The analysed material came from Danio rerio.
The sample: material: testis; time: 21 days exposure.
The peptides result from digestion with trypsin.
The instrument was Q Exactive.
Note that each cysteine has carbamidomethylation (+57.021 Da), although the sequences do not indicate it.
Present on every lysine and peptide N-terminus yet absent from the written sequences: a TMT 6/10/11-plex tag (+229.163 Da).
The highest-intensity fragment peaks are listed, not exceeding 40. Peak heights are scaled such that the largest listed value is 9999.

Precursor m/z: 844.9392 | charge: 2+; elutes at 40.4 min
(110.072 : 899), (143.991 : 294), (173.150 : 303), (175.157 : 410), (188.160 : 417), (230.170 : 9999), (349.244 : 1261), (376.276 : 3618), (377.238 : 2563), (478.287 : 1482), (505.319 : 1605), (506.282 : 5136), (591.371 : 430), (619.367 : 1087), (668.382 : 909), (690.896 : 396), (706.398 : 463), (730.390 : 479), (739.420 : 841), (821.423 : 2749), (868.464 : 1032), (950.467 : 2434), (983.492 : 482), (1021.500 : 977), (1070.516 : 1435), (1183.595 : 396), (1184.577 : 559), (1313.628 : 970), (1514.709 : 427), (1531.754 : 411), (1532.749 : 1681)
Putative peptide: FEISDEAYEK, confident
Modifications: only the fixed ones
Formula: C71[13C]8H119N13[15N]2O25
Mass error: -4.3 ppm
Bonds covered: 9 of 9
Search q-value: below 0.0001
Protein: Tbcb protein (tbcb, Q803K6)
Protein positions: 109-118
Protein's organism: Danio rerio
Residues the ladder does not order: none
Assignments:
230.17  intact tag
349.24  a1
376.28  y1
377.24  b1
478.29  a2
505.32  y2
506.28  b2
591.37  a3
619.37  b3
668.38  y3
706.40  b4
739.42  y4
821.42  b5
868.46  y5
950.47  b6
983.49  y6
1021.50  b7
1070.52  y7
1183.60  y8
1184.58  b8